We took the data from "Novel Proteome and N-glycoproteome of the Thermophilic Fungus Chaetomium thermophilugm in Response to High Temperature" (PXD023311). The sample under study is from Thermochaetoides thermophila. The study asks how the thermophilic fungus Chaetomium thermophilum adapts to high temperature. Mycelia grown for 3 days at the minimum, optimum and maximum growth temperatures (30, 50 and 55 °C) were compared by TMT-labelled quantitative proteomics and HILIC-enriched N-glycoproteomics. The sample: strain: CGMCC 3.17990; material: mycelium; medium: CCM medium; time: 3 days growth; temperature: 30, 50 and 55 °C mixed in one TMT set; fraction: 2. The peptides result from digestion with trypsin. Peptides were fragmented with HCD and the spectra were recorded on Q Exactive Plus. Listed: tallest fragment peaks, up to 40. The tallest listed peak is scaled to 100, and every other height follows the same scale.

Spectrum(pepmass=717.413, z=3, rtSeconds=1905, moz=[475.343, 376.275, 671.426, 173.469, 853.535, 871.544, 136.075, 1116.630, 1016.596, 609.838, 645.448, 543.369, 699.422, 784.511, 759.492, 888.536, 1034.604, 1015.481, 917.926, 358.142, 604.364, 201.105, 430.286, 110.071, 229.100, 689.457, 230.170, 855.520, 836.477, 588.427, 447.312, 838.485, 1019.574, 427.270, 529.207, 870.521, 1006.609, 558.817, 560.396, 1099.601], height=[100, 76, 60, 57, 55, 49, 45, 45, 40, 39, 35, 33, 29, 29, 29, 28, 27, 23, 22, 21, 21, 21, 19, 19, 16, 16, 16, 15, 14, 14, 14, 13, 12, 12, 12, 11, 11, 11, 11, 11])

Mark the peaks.
- 376.28: y1
- 475.34: y2
- 588.43: y3
- 645.45: y4
- 759.49: y5
- 888.54: y6
- 1019.57: y7
- 1116.63: y8
- 558.82: y8++
- 430.29: b2
- 543.37: b3
- 671.43: b4
- 784.51: b5
- 871.54: b6
- 1034.60: b7
- 870.52: y6-H2O
- 1099.60: y8-NH3
- 853.54: b6-H2O
- 1016.60: b7-H2O
- 1006.61: a7
- 201.11: int(PM-CO)
- 229.10: int(PM)
- 358.14: int(PME)
- 529.21: int(PMENG)
- 136.08: immonium Y
- 230.17: intact tag

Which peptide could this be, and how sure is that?
(+229.16)-SLLQISYPMENGIVK(+229.16)
Probability correct: 0.99

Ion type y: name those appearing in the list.
y1, y2, y3, y4, y5, y6, y7 and y8.